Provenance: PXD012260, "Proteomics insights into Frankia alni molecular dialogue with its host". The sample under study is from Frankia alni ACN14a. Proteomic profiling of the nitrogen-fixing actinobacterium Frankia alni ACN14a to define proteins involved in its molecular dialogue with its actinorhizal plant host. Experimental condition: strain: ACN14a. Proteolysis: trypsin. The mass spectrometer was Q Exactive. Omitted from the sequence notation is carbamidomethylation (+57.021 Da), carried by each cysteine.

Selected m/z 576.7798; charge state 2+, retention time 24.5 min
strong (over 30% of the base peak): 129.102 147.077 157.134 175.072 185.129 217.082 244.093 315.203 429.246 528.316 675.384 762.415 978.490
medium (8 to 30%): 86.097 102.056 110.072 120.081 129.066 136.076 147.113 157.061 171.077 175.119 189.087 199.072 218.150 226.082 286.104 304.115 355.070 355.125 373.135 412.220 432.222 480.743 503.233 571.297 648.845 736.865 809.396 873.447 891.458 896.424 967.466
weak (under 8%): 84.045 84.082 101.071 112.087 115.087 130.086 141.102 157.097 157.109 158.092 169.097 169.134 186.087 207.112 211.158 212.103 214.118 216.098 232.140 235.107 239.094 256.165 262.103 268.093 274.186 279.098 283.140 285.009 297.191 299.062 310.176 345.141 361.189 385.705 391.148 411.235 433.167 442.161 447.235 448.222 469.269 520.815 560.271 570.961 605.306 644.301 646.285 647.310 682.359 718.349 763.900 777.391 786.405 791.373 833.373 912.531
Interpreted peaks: y1 at 147.113 | y2 at 218.150 | y3 at 315.203 | y4 at 429.246 | y5 at 528.316 | y6 at 675.384 | y7 at 762.415 | y8 at 891.458 | y9 at 978.490 | b2 at 175.072 | b3 at 262.103 | b4 at 391.148 | y1-H2O at 129.102 | y1-NH3 at 130.086 | y3-H2O at 297.191 | y4-H2O at 411.235 | y4-NH3 at 412.220 | y8-H2O at 873.447 | y9-H2O++ at 480.743 | b2-H2O at 157.061 | b3-H2O at 244.093 | b4-H2O at 373.135 | a2 at 147.077 | PA-CO internal at 141.102 | PA internal at 169.097 | SE-CO internal at 189.087 | SE-H2O internal at 199.072 | SF-CO internal at 207.112 | NP internal at 212.103 | VN internal at 214.118 | SE internal at 217.082 | SF internal at 235.107 | NPA internal at 283.140 | SSE-H2O internal at 286.104 | SSE internal at 304.115 | FVN internal at 361.189 | SFVN internal at 448.222 | imm. E-H2O at 84.045 | imm. K-NH3 at 84.082 | imm. E at 102.056 | imm. F at 120.081
Interpretation: SSSESFVNPAK
Confidence: 0.99
Modifications: none
Chemical formula: C49H77N13O19
Calculated mass: 1151.5459 Da
Precursor mass error: -0.7 ppm
Cleavages seen: 9 of 10
Organism: Frankia alni
Measured neutral mass: 1151.545 Da
Residues whose order the peaks leave open: none
Another precursor seems to contribute: RVPGASNVRFPDQER (3+), giving y1 at 175.119 | y3 at 432.222 | y5 at 644.301 | b7 at 682.359 | y6 at 791.373